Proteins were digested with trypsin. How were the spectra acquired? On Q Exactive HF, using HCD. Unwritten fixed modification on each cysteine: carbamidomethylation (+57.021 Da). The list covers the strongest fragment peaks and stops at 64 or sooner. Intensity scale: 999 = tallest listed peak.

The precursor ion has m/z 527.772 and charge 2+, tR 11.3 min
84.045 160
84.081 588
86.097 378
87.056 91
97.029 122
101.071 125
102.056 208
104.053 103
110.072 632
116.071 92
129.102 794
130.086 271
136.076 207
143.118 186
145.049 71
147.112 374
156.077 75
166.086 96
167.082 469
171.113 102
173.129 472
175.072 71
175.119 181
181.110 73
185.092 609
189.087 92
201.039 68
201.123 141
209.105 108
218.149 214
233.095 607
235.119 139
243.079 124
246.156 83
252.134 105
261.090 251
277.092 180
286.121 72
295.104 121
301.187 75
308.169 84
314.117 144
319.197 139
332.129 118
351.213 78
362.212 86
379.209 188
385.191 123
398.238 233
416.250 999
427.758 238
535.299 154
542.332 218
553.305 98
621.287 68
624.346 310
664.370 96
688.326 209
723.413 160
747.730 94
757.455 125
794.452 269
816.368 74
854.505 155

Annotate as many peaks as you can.
84.045,imm(E-H2O)
84.081,imm(K-NH3)
102.056,a1
104.053,imm(M)
110.072,imm(H)
129.102,y1-H2O
130.086,y1-NH3
143.118,AV-CO internal
147.112,y1
171.113,AV internal
181.110,AH-CO internal
201.123,y2-NH3
209.105,AH internal
218.149,y2
233.095,a2
235.119,HP internal
243.079,b2-H2O
261.090,b2
301.187,y3-H2O
308.169,VAH internal
314.117,b3-H2O
319.197,y3
332.129,b3
362.212,y7(2+)
379.209,AVAH internal
398.238,y4-H2O
416.250,y4
535.299,y5-H2O
553.305,y5
621.287,b6-H2O
624.346,y6
723.413,y7
794.452,y8

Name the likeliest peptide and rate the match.
EMAVAHPTAK, probability 99%

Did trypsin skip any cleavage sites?
No missed cleavages.